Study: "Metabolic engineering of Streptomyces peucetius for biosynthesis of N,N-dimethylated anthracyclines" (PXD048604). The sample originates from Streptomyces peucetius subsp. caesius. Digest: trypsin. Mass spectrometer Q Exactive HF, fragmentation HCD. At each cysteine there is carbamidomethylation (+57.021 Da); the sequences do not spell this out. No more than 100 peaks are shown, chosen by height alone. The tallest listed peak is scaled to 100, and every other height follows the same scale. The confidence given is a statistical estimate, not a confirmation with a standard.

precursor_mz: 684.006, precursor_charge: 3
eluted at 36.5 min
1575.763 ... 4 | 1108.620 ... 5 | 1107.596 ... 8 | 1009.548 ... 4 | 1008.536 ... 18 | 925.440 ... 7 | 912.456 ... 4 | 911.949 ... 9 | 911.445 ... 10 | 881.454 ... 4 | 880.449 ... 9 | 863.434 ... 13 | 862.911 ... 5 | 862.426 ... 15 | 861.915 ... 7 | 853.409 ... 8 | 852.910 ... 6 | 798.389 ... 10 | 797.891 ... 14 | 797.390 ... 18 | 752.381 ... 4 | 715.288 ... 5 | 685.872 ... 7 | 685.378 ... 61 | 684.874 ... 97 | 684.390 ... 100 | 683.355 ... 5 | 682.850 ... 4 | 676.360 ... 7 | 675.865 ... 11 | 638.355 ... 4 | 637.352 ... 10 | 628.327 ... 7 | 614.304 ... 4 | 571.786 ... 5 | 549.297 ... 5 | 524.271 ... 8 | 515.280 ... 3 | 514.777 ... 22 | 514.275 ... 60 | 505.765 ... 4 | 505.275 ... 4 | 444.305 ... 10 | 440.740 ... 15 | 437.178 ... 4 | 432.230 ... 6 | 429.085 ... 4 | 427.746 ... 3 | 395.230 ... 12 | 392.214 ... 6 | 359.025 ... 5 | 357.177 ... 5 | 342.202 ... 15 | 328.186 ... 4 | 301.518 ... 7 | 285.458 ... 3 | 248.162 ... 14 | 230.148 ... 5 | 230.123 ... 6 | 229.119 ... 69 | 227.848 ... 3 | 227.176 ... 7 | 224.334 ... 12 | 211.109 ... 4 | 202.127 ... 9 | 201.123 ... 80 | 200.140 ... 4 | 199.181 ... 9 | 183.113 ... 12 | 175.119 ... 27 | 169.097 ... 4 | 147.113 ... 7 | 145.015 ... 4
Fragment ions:
147.113 y1+
201.123 a2+
202.127 a2+ iso1
211.109 b2-H2O+
229.119 b2+
230.123 b2+ iso1
230.148 y2-H2O+
248.162 y2+
328.186 b3+
357.177 int QEV
395.230 y3+
524.271 y4+
637.352 y5+
638.355 y5+ iso1
752.381 y6+
797.390 y14++
797.891 y14++ iso1
798.389 y14++ iso2
852.910 y15-H2O++
853.409 y15-NH3++
861.915 y15++
862.426 y7-H2O+
863.434 y7-H2O+ iso1
880.449 y7+
881.454 y7+ iso1
911.445 y16++
911.949 y16++ iso1
912.456 y16++ iso2
1008.536 y8+
1009.548 y8+ iso1
1107.596 y9+
1575.763 y14-H2O+
Proposed sequence: VEVEGGDQEVKQDIEFTK
Posterior probability: 99%
Mods: none
Calculated monoisotopic mass: 2048.9902 Da
Intensity explained: 41%
Backbone bonds with an ion: 12 of 17
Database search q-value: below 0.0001
Protein's organism: Streptomyces peucetius
Precursor neutral mass: 2048.996 Da